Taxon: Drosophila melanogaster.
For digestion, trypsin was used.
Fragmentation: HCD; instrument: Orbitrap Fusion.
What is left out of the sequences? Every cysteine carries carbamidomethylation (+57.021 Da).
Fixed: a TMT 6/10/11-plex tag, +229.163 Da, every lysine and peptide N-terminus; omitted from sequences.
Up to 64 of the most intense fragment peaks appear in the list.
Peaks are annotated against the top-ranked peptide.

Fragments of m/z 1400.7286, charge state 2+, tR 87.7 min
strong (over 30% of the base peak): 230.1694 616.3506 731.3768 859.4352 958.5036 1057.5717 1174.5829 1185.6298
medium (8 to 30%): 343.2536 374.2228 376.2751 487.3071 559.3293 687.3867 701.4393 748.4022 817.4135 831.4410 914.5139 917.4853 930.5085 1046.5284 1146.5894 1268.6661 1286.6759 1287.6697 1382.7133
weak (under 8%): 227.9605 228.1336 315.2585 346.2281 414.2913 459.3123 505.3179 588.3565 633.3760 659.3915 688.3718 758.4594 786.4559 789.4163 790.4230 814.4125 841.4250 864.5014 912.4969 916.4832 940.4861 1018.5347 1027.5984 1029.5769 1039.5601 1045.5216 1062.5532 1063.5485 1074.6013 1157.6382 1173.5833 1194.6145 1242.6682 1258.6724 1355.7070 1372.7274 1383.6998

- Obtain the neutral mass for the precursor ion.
  It comes to 2799.443 Da, via (m/z − 1.00728) × 2.

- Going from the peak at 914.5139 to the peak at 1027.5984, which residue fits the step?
  For a gap of 113.0845, the match is leucine or isoleucine (L/I), with residue mass 113.0841.

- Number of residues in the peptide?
  22 residues in total.

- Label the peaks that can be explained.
  616.3506: b4
230.1694: whole tag
701.4393: y4
914.5139: b7
487.3071: y2-H2O
687.3867: b5
376.2751: y1
343.2536: b1
786.4559: b6
1063.5485: y7-NH3
659.3915: a5
1027.5984: b8
864.5014: y5
1157.6382: b9-NH3
588.3565: a4
315.2585: a1
505.3179: y2
414.2913: b2
758.4594: a6
1194.6145: y8

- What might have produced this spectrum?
  IASDAVQIFGGNGFNSEYPVEK
Chance of being right: 99%
Alternatives: none close

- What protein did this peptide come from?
  Medium-chain specific acyl-CoA dehydrogenase, mitochondrial (Mcad, Q9VSA3), residues 364 to 385.

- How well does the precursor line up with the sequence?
  From the calculated m/z, 1400.7315, an error of -2.1 ppm follows.

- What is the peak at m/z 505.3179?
  The signal at m/z 505.3179 corresponds to y2, namely the last 2 residues (EK), charge 1+.